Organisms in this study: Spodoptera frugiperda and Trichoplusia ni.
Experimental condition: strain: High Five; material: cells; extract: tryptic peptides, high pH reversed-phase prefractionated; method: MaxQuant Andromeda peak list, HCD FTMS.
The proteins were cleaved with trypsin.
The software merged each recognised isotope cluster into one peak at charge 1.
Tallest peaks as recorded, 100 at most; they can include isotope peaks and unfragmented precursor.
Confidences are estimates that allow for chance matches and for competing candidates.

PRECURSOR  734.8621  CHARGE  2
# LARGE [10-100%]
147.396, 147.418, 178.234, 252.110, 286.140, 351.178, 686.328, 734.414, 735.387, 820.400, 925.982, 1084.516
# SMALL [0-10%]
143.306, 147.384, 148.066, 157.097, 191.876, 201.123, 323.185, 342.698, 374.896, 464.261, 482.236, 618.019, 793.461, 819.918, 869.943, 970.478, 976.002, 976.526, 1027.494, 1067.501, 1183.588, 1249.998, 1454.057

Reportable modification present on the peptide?
No reportable modification.

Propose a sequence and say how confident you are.
1) VGEVGGNGLGFYGSR: 0.99

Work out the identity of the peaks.
157.10 is b2 | 286.14 is b3 | 482.24 is y4 | 686.33 is y6 | 970.48 is y9 | 1027.49 is y10 | 1067.50 is y11-NH3 | 1084.52 is y11 | 1183.59 is y12

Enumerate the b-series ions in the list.
b2 and b3.

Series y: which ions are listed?
y4, y6, y9, y10, y11 and y12.